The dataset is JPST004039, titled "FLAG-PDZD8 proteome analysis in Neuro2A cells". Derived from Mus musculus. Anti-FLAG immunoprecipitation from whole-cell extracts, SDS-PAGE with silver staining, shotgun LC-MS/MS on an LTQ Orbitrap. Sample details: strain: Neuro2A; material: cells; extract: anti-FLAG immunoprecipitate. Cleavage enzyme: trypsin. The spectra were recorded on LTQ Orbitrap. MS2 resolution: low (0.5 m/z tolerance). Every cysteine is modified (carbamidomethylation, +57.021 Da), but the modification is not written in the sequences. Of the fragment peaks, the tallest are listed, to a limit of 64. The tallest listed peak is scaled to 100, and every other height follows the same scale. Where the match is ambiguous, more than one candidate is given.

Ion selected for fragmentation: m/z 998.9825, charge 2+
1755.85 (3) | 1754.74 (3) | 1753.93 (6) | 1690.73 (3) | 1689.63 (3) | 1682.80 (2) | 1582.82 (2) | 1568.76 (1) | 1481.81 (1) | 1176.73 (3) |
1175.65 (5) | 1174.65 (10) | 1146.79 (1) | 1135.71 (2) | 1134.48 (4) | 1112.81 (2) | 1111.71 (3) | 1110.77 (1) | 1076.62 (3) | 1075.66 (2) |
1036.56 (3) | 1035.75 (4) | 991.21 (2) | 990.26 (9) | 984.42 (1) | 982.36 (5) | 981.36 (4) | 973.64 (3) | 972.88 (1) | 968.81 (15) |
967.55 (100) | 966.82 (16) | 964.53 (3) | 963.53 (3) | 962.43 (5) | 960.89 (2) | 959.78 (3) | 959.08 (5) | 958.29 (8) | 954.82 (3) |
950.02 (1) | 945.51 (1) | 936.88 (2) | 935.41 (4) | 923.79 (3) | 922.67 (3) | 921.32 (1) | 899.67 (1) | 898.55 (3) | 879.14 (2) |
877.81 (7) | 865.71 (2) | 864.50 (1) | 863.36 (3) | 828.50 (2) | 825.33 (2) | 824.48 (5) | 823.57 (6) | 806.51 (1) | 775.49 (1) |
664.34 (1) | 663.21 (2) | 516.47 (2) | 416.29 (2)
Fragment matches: y7 = 823.57, y8 = 922.67, y9 = 1035.75, y10 = 1134.48, b8 = 863.36, b9 = 962.43, b11 = 1174.65, b13 = 1481.81, b16 = 1753.93, prec-H2O^2 = 990.26, b8 13C = 864.50, b9 13C = 963.53, y9 13C = 1036.56, b11 13C = 1175.65, b16 13C = 1754.74
Candidate: GSRDNM[+15.9949]SVVLVCFSNAPK (prob. 99%)
Theoretical neutral mass: 1995.9506 Da
Error: -0.1 ppm
Backbone bonds with an ion: 6 of 17
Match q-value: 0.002
Protein: Protein phosphatase 1B (Ppm1b, P36993)
Protein positions: 283-300
Neutral mass: 1995.950 Da
Residues whose order the peaks leave open: G1-V8, C12-F13, S14-A16, P17-K18